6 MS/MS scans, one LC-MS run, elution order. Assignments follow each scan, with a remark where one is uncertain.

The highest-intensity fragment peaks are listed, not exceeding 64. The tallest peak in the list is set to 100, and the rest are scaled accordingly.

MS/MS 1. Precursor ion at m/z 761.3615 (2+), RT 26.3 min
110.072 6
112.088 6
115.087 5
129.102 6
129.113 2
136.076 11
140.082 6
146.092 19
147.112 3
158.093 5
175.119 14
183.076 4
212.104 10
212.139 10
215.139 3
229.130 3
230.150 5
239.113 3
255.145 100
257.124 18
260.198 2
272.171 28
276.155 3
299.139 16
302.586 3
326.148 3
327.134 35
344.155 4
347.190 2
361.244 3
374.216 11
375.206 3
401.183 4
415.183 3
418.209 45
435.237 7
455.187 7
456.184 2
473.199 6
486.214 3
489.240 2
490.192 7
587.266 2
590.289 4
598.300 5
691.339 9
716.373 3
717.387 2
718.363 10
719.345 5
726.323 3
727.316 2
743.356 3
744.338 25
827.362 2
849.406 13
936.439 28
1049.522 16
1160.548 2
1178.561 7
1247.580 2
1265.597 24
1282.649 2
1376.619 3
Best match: [Carbamidomethyl]-AQSELSSATTDQAR
Match confidence: leaning
Interpreted peaks:
110.072 6 ?
112.088 6 immonium R-NH3
115.087 5 ?
129.102 6 ?
129.113 2 immonium R
136.076 11 ?
140.082 6 ?
146.092 19 ?
147.112 3 ?
158.093 5 y1-NH3
175.119 14 y1
183.076 4 ?
212.104 10 ?
212.139 10 ?
215.139 3 ?
229.130 3 a2
230.150 5 ?
239.113 3 b2-H2O
255.145 100 ?
257.124 18 b2
260.198 2 ?
272.171 28 ?
276.155 3 ?
299.139 16 ?
302.586 3 ?
326.148 3 b3-H2O
327.134 35 b3-NH3
344.155 4 b3
347.190 2 ?
361.244 3 ?
374.216 11 y3
375.206 3 ?
401.183 4 ?
415.183 3 ?
418.209 45 ?
435.237 7 ?
455.187 7 b4-H2O
456.184 2 ?
473.199 6 b4
486.214 3 ?
489.240 2 y4
490.192 7 ?
587.266 2 ?
590.289 4 y5
598.300 5 ?
691.339 9 y6
716.373 3 ?
717.387 2 ?
718.363 10 ?
719.345 5 ?
726.323 3 ?
727.316 2 ?
743.356 3 ?
744.338 25 ?
827.362 2 ?
849.406 13 y8
936.439 28 y9
1049.522 16 y10
1160.548 2 y11-H2O
1178.561 7 y11
1247.580 2 y12-H2O
1265.597 24 y12
1282.649 2 ?
1376.619 3 y13-NH3

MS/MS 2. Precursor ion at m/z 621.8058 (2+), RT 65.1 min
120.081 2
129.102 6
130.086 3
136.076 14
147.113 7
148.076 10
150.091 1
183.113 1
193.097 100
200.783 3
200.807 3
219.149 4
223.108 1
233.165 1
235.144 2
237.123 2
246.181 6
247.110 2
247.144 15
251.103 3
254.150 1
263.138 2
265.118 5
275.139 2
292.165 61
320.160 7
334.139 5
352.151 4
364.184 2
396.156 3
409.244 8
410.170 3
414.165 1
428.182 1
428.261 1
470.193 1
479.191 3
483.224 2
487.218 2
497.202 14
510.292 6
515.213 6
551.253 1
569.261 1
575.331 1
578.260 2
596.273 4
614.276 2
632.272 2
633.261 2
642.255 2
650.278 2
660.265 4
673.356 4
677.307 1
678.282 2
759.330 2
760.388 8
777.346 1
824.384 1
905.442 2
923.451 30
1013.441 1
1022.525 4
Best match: [Carbamidomethyl]-YVYSYTYVK
Match confidence: fairly confident
Mass error: +0.2 ppm
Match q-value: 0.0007
Order taken from the database: none
Interpreted peaks:
120.081 2 ?
129.102 6 y1-H2O
130.086 3 y1-NH3
136.076 14 immonium Y
147.113 7 y1
148.076 10 ?
150.091 1 ?
183.113 1 ?
193.097 100 a1
200.783 3 ?
200.807 3 ?
219.149 4 ?
223.108 1 int YS-CO
233.165 1 ?
235.144 2 int VY-CO
237.123 2 int YT-CO
246.181 6 y2
247.110 2 int YT-H2O
247.144 15 ?
251.103 3 int YS
254.150 1 ?
263.138 2 int VY
265.118 5 int YT
275.139 2 ?
292.165 61 a2
320.160 7 b2
334.139 5 int SYT-H2O
352.151 4 int SYT
364.184 2 int TYV
396.156 3 int YSY-H2O
409.244 8 y3
410.170 3 int YTY-H2O
414.165 1 int YSY
428.182 1 int YTY
428.261 1 ?
470.193 1 ?
479.191 3 ?
483.224 2 b3
487.218 2 ?
497.202 14 ?
510.292 6 y4
515.213 6 int YSYT
551.253 1 ?
569.261 1 ?
575.331 1 ?
578.260 2 ?
596.273 4 ?
614.276 2 ?
632.272 2 ?
633.261 2 ?
642.255 2 ?
650.278 2 ?
660.265 4 ?
673.356 4 y5
677.307 1 ?
678.282 2 ?
759.330 2 ?
760.388 8 y6
777.346 1 ?
824.384 1 ?
905.442 2 y7-H2O
923.451 30 y7
1013.441 1 ?
1022.525 4 y8

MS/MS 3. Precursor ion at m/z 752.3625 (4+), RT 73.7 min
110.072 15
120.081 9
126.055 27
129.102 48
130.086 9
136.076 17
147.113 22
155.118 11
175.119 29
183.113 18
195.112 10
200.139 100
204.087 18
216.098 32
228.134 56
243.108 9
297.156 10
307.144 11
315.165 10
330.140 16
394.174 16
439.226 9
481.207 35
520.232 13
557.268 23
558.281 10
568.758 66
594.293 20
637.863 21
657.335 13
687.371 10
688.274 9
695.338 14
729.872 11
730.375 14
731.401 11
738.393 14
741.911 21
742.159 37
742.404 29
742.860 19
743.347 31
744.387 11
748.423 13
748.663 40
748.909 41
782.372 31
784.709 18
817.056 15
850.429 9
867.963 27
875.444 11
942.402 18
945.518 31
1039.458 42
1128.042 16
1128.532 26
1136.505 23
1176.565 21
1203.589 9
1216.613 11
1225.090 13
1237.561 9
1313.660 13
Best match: NLSQNPPPFVVVHHSDTPPC[Carbamidomethyl]STLSSC[Carbamidomethyl]K via the M+1 peak
Match confidence: confident
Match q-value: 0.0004
Order taken from the database: N1-L2, Q4-N5, P8-D16
Interpreted peaks:
110.072 15 immonium H
120.081 9 immonium F
126.055 27 ?
129.102 48 y1-H2O
130.086 9 y1-NH3
136.076 17 ?
147.113 22 y1
155.118 11 ?
175.119 29 ?
183.113 18 ?
195.112 10 int PP
200.139 100 a2
204.087 18 ?
216.098 32 int SQ
228.134 56 b2
243.108 9 int QN
297.156 10 b3-H2O
307.144 11 y2
315.165 10 b3
330.140 16 int SQN
394.174 16 y3
439.226 9 ?
481.207 35 y4
520.232 13 y9(2+)
557.268 23 b5
558.281 10 ?
568.758 66 y10(2+)
594.293 20 y5
637.863 21 ?
657.335 13 ?
687.371 10 ?
688.274 9 ?
695.338 14 y6
729.872 11 ?
730.375 14 ?
731.401 11 ?
738.393 14 ?
741.911 21 ?
742.159 37 ?
742.404 29 ?
742.860 19 ?
743.347 31 ?
744.387 11 ?
748.423 13 ?
748.663 40 ?
748.909 41 ?
782.372 31 y7
784.709 18 y21(3+)
817.056 15 y22(3+)
850.429 9 ?
867.963 27 ?
875.444 11 ?
942.402 18 y8
945.518 31 ?
1039.458 42 y9
1128.042 16 y20(2+)
1128.532 26 ?
1136.505 23 y10
1176.565 21 y21(2+)
1203.589 9 ?
1216.613 11 ?
1225.090 13 y22(2+)
1237.561 9 y11
1313.660 13 ?

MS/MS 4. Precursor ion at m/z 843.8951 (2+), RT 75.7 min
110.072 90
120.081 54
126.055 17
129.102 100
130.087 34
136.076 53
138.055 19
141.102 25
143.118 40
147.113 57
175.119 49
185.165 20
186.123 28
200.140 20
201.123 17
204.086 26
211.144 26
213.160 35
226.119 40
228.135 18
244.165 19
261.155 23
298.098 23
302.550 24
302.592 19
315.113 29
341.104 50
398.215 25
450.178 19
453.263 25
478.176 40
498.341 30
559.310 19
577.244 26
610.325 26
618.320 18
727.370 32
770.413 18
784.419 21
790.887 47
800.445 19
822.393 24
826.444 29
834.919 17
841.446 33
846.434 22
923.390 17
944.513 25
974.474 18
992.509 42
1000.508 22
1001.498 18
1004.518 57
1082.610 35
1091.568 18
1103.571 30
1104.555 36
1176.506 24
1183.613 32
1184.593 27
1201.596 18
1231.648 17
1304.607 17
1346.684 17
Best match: [Carbamyl]-C[Carbamidomethyl]HYTNIAC[Carbamidomethyl]LLHNK
Match confidence: leaning
Interpreted peaks:
110.072 90 immonium H
120.081 54 ?
126.055 17 ?
129.102 100 y1-H2O
130.087 34 y1-NH3
136.076 53 immonium Y
138.055 19 ?
141.102 25 ?
143.118 40 ?
147.113 57 y1
175.119 49 ?
185.165 20 ?
186.123 28 ?
200.140 20 ?
201.123 17 ?
204.086 26 ?
211.144 26 ?
213.160 35 ?
226.119 40 ?
228.135 18 ?
244.165 19 ?
261.155 23 y2
298.098 23 ?
302.550 24 ?
302.592 19 ?
315.113 29 ?
341.104 50 b2
398.215 25 y3
450.178 19 ?
453.263 25 ?
478.176 40 ?
498.341 30 ?
559.310 19 ?
577.244 26 ?
610.325 26 ?
618.320 18 ?
727.370 32 ?
770.413 18 ?
784.419 21 y6
790.887 47 ?
800.445 19 ?
822.393 24 ?
826.444 29 ?
834.919 17 ?
841.446 33 ?
846.434 22 ?
923.390 17 ?
944.513 25 ?
974.474 18 ?
992.509 42 ?
1000.508 22 ?
1001.498 18 ?
1004.518 57 ?
1082.610 35 ?
1091.568 18 ?
1103.571 30 ?
1104.555 36 ?
1176.506 24 b9
1183.613 32 y10
1184.593 27 ?
1201.596 18 ?
1231.648 17 ?
1304.607 17 ?
1346.684 17 y11

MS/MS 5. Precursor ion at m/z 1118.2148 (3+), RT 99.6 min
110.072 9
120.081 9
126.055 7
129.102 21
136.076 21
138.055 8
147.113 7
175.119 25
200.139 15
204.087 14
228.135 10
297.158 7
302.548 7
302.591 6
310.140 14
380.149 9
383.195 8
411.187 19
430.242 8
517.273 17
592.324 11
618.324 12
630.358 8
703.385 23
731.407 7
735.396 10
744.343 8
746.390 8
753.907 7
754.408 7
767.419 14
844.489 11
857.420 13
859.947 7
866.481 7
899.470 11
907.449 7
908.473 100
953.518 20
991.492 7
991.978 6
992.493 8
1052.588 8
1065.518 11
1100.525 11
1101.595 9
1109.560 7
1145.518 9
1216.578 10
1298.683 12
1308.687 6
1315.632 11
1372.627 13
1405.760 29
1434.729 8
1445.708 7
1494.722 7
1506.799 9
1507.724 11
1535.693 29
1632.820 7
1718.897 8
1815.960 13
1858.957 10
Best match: VEHGGTYIC[Carbamidomethyl]QAVGYPPDTPGAQVSVHLQVDR via the M+2 peak
Match confidence: confident
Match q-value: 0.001
Order taken from the database: V1-Y7, C9-Q10, A11-V12, P16-D17, G20-Q22, Q28-D30
Interpreted peaks:
110.072 9 immonium H
120.081 9 ?
126.055 7 ?
129.102 21 ?
136.076 21 immonium Y
138.055 8 ?
147.113 7 ?
175.119 25 y1
200.139 15 int QV-CO
204.087 14 ?
228.135 10 int QV
297.158 7 ?
302.548 7 ?
302.591 6 ?
310.140 14 int PPD
380.149 9 ?
383.195 8 ?
411.187 19 int PPDT
430.242 8 ?
517.273 17 y4
592.324 11 ?
618.324 12 ?
630.358 8 y5
703.385 23 y13(2+)
731.407 7 ?
735.396 10 ?
744.343 8 b7
746.390 8 ?
753.907 7 y14(2+)
754.408 7 y14(2+)+i
767.419 14 y6
844.489 11 ?
857.420 13 b8
859.947 7 y16(2+)
866.481 7 y7
899.470 11 y17-H2O(2+)
907.449 7 ?
908.473 100 y17(2+)
953.518 20 y8
991.492 7 ?
991.978 6 ?
992.493 8 ?
1052.588 8 y9
1065.518 11 ?
1100.525 11 ?
1101.595 9 ?
1109.560 7 ?
1145.518 9 b10
1216.578 10 ?
1298.683 12 ?
1308.687 6 y12
1315.632 11 b12
1372.627 13 b13
1405.760 29 y13
1434.729 8 ?
1445.708 7 ?
1494.722 7 ?
1506.799 9 y14
1507.724 11 ?
1535.693 29 b14
1632.820 7 ?
1718.897 8 y16
1815.960 13 y17
1858.957 10 ?

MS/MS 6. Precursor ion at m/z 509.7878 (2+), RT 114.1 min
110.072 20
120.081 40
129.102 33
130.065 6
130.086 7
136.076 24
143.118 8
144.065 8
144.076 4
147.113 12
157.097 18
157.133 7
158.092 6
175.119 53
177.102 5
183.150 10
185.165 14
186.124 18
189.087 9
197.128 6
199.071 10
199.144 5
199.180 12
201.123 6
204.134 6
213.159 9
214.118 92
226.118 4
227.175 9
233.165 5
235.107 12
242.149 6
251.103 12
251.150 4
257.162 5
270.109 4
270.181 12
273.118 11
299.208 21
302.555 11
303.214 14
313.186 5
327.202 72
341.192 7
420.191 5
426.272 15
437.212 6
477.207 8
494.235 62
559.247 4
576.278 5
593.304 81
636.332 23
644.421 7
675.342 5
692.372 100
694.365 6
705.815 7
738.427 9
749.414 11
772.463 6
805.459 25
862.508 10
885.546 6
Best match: [Carbamyl]-GLIVVGFDR
Match confidence: fairly confident
Mass error: +0.3 ppm
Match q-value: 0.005
Order taken from the database: G1-L2, F7-D8
Interpreted peaks:
110.072 20 ?
120.081 40 immonium F
129.102 33 int VG-CO
130.065 6 ?
130.086 7 ?
136.076 24 ?
143.118 8 ?
144.065 8 ?
144.076 4 ?
147.113 12 ?
157.097 18 int VG
157.133 7 ?
158.092 6 y1-NH3
175.119 53 y1
177.102 5 ?
183.150 10 ?
185.165 14 int IV-CO
186.124 18 a2
189.087 9 ?
197.128 6 ?
199.071 10 ?
199.144 5 int VV
199.180 12 int LI-CO
201.123 6 ?
204.134 6 ?
213.159 9 int IV
214.118 92 b2
226.118 4 ?
227.175 9 int LI
233.165 5 ?
235.107 12 ?
242.149 6 ?
251.103 12 ?
251.150 4 ?
257.162 5 ?
270.109 4 ?
270.181 12 ?
273.118 11 y2-NH3
299.208 21 a3
302.555 11 ?
303.214 14 ?
313.186 5 ?
327.202 72 b3
341.192 7 ?
420.191 5 y3-NH3
426.272 15 b4
437.212 6 y3
477.207 8 y4-NH3
494.235 62 y4
559.247 4 ?
576.278 5 y5-NH3
593.304 81 y5
636.332 23 ?
644.421 7 ?
675.342 5 y6-NH3
692.372 100 y6
694.365 6 ?
705.815 7 ?
738.427 9 ?
749.414 11 ?
772.463 6 ?
805.459 25 y7
862.508 10 ?
885.546 6 ?

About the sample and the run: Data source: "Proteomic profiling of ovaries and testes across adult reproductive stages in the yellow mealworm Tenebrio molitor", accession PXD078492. Species sampled: Tenebrio molitor. Sample conditions: material: ovary; time: 1 days post-eclosion. Cleaved with trypsin. How were the spectra acquired? On Q Exactive HF, using HCD.